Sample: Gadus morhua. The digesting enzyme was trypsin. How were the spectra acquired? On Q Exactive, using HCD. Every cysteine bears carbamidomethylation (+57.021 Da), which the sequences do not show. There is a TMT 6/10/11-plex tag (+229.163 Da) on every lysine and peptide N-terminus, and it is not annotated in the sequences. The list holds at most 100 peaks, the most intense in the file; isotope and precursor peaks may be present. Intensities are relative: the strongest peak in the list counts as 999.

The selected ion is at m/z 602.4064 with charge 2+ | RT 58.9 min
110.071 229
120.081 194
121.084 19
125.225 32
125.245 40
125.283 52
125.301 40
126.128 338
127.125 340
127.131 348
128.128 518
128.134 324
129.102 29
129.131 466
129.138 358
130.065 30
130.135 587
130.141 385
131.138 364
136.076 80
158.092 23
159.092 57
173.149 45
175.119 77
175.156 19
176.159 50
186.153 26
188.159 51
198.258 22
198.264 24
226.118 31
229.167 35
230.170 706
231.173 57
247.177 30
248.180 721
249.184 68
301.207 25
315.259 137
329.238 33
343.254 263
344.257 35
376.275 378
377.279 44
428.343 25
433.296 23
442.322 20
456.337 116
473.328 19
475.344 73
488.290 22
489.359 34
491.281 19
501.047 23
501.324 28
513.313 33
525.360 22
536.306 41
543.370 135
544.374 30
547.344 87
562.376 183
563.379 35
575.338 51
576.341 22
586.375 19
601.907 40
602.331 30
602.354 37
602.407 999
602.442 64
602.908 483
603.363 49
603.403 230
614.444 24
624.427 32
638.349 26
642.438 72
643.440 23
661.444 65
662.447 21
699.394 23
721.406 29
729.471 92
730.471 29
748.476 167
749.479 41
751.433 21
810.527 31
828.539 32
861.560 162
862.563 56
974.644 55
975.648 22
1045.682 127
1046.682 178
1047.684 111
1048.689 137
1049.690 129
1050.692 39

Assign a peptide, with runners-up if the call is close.
  LLSVSVK - confident

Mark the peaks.
precursor^2+ (602.407); whole tag (230.170); reporter (130.135); reporter (128.128); precursor^2+ isotope (602.908); reporter (129.131); reporter (130.141); y1 (376.275); reporter (131.138); reporter (129.138); reporter (127.131); reporter (127.125); reporter (126.128); reporter (128.134); b1 (343.254); y3 (562.376); y5 (748.476); y6 (861.560); a1 (315.259); b3 (543.370); b2 (456.337); b5 (729.471); y2 (475.344); b4 (642.438); y4 (661.444); whole tag isotope (231.173); y6 isotope (862.563); y1 isotope (377.279); y5 isotope (749.479); y3 isotope (563.379); b1 isotope (344.257); b6 (828.539); b4-H2O (624.427); b6-H2O (810.527); b3 isotope (544.374); b5 isotope (730.471); a2 (428.343); a4 (614.444); b4 isotope (643.440); b3-H2O (525.360); y4 isotope (662.447)

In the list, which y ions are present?
y1, y2, y3, y4, y5 and y6.

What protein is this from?
Extended synaptotagmin-1 (A0A8C5A048), residues 1868 to 1874; it is shared, with other genes numbering 5.